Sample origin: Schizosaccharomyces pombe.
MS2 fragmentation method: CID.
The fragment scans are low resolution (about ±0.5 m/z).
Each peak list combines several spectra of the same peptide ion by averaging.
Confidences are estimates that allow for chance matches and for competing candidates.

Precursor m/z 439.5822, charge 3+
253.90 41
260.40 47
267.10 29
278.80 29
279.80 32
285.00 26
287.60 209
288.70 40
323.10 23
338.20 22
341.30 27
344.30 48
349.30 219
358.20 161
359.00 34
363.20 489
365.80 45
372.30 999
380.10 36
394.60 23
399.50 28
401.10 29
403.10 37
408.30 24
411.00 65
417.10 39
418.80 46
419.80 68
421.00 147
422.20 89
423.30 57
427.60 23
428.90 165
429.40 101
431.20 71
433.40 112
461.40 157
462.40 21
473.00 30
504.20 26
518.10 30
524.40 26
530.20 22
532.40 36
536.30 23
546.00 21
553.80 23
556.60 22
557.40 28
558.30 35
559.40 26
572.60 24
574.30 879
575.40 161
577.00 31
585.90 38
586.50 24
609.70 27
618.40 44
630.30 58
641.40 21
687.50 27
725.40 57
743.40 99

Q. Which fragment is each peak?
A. 461.40 y(4), 574.30 y(5) +I, 687.50 y(6) +I, 630.30 b(6), 743.40 b(7) +I, 372.30 b(7)^2, 428.90 b(8)^2 +I, 363.20 b(7)-H2O^2, 287.60 y(5)^2 or b(5)^2, 462.40 y(4) M+1, 575.40 y(5) M+1

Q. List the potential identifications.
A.
#1 RPGFDGIINSLK (almost certain)

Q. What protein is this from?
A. Nucleolar complex-associated protein 3 (noc3, O94288), residues 370 to 381.

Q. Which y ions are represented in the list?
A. y4, y5 and y6.